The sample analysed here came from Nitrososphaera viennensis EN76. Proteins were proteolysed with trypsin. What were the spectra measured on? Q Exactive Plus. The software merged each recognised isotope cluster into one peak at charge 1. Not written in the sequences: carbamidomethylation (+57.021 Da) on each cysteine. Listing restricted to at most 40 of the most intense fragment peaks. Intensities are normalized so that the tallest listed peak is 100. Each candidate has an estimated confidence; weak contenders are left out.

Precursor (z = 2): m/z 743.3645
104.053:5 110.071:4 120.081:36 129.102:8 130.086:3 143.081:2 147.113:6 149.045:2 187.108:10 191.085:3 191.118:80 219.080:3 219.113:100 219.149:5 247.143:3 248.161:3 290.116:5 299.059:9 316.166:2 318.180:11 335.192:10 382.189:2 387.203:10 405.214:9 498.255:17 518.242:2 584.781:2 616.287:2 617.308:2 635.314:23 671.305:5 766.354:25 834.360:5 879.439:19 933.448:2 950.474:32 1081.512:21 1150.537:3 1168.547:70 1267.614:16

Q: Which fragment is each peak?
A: y1 (147.113), y2 (248.161), y3 (335.192), y4 (498.255), y5 (635.314), y6 (766.354), y7 (879.439), y8 (950.474), y9 (1081.512), y10 (1168.547), y10^2 (584.781), y11 (1267.614), b2 (219.113), b3 (318.180), b4 (405.214), y1-H2O (129.102), y1-NH3 (130.086), y5-H2O (617.308), y8-NH3 (933.448), y10-H2O (1150.537), b4-H2O (387.203), b5-H2O (518.242), a2 (191.118), int VS (187.108), int SM-CO (191.085), int SM (219.080), int FV-CO (219.149), int FV (247.143), int SMA (290.116), int MAL (316.166), int LMH (382.189), immonium M (104.053), immonium H (110.071), immonium F (120.081)

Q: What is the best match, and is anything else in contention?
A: AFVSMALMHYSTK (high, 99%)

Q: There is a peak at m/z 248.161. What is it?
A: mz=248.161; ion=y2; description=the last 2 residues (TK), charge 1+

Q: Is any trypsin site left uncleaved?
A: None.

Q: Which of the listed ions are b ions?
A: b2, b3 and b4.